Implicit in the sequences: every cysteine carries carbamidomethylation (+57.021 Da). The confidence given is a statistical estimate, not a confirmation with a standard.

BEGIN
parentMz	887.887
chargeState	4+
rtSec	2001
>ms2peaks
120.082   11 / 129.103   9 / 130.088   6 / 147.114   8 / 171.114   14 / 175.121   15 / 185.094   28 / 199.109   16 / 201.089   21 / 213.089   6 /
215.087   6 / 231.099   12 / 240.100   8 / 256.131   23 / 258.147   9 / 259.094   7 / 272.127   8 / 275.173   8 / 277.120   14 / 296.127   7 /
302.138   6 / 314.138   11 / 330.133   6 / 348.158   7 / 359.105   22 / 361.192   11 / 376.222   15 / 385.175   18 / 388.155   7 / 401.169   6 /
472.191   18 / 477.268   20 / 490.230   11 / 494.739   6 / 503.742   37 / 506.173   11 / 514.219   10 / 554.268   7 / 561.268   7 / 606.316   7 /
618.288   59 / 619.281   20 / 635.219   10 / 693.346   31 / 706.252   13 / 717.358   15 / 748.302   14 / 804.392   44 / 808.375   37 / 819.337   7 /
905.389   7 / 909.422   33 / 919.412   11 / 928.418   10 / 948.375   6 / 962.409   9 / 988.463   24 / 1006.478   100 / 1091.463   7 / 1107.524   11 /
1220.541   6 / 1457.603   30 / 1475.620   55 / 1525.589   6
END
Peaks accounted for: 147.11 is y1 | 275.17 is y2 | 376.22 is y3 | 477.27 is y4 | 606.32 is y5 | 693.35 is y6 | 808.38 is y7 | 909.42 is y8 | 1006.48 is y9 | 503.74 is y9++ | 1107.52 is y10 | 554.27 is y10++ | 919.41 is b14++ | 129.10 is y1-H2O | 130.09 is y1-NH3 | 258.15 is y2-NH3 | 988.46 is y9-H2O | 494.74 is y9-H2O++ | 296.13 is PTD-H2O internal | 302.14 is AET internal | 314.14 is PTD internal | 330.13 is EAE internal | 348.16 is FEA internal | 401.17 is PTDS internal | 120.08 is imm F
Interpretation: KYQEQHSVM(+15.99)CKICEQFEAETPTDSETTQK
Match confidence: fairly confident, 90%
PTMs: oxidation on M9
Chemical formula: C147H230N40O56S3
Calculated monoisotopic mass: 3547.5542 Da
Intensity explained: 42%
Source protein: Peroxisomal biogenesis factor 19 (PEX19, P40855)
Residues: 217-245
Taxon: Homo sapiens

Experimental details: Sample species: Homo sapiens. The fragmentation method was HCD.